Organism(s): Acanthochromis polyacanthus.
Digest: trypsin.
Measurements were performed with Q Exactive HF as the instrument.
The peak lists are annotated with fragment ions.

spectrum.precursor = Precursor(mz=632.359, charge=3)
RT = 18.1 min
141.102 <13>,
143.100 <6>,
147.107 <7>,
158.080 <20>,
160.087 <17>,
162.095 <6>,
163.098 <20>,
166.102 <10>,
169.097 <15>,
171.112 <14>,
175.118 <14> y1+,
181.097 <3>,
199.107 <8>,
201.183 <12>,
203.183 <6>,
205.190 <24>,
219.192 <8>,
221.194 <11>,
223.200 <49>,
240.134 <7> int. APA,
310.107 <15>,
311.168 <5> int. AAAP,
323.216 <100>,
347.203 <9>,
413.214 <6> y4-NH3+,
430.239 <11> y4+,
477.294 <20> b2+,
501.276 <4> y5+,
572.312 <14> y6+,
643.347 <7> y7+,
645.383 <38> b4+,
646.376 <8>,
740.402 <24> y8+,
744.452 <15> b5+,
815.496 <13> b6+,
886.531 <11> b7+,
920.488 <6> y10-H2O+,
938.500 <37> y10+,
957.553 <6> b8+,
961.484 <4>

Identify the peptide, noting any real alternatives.
[iTRAQ8plex]-TAPAVAAAPTPAAAPSAR
Confidence: 99%
Next best: none found

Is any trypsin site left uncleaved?
No missed sites.

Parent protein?
Acetyltransferase component of pyruvate dehydrogenase complex (A0A3Q1ESQ8), residues 388 to 405.